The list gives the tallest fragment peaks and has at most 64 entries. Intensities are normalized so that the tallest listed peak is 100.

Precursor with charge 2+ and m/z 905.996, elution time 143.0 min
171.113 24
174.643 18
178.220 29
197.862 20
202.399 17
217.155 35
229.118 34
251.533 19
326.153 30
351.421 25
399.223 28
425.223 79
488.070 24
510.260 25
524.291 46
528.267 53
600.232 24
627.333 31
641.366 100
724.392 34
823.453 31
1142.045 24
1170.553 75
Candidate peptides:
#1 EVVEAVTIVETPPMVVV (90%)
Elemental formula: C82H139N17O26S
Theoretical neutral mass: 1809.9798 Da
Matched intensity: 63%
Bond coverage: 5 of 16
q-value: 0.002
Protein match: Large ribosomal subunit protein uL3 (RPL3, P39023)
Organism: Homo sapiens
Precursor neutral mass: 1809.977 Da
Specificity: one end was not made by the enzyme
Order not fixed by the main ion series: E1-V2, V3-A5, T7-T11, P12-V15
Labelled peaks: 171.113 = internal AV, 217.155 = y2, 229.118 = b2, 326.153 = internal PPM, 399.223 = internal VVEA, 425.223 = internal PPMV, 510.260 = b5-H2O, 524.291 = internal PPMVV, 528.267 = b5, 627.333 = b6, 641.366 = y6, 823.453 = b8-H2O

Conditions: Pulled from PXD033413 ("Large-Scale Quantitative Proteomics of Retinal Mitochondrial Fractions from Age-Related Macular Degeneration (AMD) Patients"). Origin (species): Homo sapiens. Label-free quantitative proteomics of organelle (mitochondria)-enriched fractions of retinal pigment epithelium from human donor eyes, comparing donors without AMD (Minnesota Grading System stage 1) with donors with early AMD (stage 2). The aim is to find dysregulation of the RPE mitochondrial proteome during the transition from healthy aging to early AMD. Experimental condition: material: retinal pigment epithelium, organelle-enriched fraction; clinical group: early AMD (Minnesota Grading System stage 2). Enzyme: trypsin. MS used: Orbitrap Fusion Lumos.